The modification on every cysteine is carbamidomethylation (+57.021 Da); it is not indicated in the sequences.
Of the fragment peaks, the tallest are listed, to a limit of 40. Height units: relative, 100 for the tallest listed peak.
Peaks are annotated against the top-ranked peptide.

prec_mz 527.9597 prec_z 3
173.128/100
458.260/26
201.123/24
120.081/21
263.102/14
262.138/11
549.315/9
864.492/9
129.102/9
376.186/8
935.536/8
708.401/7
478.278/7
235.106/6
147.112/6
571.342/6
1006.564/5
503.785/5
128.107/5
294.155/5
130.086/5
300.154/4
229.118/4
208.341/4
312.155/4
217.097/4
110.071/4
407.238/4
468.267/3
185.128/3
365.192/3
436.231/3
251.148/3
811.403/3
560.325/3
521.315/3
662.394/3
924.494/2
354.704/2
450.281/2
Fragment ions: y1 +K at 147.112, y2 +D at 262.138, y4 +PV at 458.260, y5 +L at 571.342, y6 +H at 708.401, y6 2+ at 354.704, y8 +GV at 864.492, y9 +A at 935.536, y9 2+ at 468.267, y10 +A at 1006.564, y10 2+ at 503.785, y11 2+ +L at 560.325, b2 +TV at 201.123, y1-H2O at 129.102, y1-NH3 at 130.086, a2 at 173.128, internal LA at 185.128, internal DL at 229.118, internal FD-CO at 235.106, internal HL at 251.148, internal FD at 263.102, internal GVH at 294.155, internal DLA at 300.154, internal PVD at 312.155, internal AGVH at 365.192, internal FDL at 376.186, internal GVHL at 407.238, Imm-H at 110.071, Imm-F at 120.081
Best match: TVFDLAAGVHLPVDK
Assignment confidence: 0.99
Formula: C73H116N18O21
Theoretical neutral mass: 1580.8562 Da
Mass error: +0.6 ppm
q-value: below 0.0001
Precursor neutral mass: 1580.857 Da
Stretches of unproven order: T1-V2, F3-D4, G8-V9, P12-V13

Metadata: The proteins were cleaved with trypsin. Data were collected with HCD fragmentation on Q Exactive.